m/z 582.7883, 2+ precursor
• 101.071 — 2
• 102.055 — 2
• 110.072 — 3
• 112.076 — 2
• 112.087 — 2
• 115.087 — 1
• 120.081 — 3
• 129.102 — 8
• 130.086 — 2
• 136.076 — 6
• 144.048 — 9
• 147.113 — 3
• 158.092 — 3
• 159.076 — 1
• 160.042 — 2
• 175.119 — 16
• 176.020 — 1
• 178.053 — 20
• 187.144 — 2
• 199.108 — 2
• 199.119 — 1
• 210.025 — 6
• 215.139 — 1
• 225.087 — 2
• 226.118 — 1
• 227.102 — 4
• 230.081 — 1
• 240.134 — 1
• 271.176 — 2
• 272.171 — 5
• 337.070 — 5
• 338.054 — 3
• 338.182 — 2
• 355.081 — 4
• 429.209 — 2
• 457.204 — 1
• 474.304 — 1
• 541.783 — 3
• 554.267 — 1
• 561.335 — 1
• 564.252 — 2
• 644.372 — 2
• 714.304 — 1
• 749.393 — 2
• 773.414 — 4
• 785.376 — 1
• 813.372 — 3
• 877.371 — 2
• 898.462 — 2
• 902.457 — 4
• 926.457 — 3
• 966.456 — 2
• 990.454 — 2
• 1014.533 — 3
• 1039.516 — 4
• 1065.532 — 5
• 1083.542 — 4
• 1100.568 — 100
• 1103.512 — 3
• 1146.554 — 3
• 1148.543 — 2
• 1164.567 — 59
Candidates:
1. (+42.01)-REEM(+15.99)SSVLR, uncertain, 40%
2. none of these, uncertain, 60%
Labelled peaks:
  102.055 imm(E)
  112.087 imm(R-NH3)
  158.092 y1-NH3
  175.119 y1
  199.119 b1
  271.176 y2-NH3
  429.209 a3
  457.204 b3
  474.304 y4
  561.335 y5
  644.372 y6-CH4SO
  714.304 b6-CH4SO
  773.414 y7-CH4SO
  813.372 b7-CH4SO
  877.371 b7
  902.457 y8-CH4SO
  926.457 b8-CH4SO
  966.456 y8
  990.454 b8
  1164.567 prec

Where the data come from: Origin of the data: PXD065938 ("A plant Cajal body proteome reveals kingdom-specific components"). The sample under study is from Nicotiana benthamiana. Sample details: material: leaf; extract: streptavidin-enriched biotinylated proteins; treatment: biotin labelling; method: Q Exactive HF, top7; pooled peak list. Proteolytic enzyme: trypsin. The peak lists were processed by MaxQuant, which moves fragments of known charge to their 1+ m/z.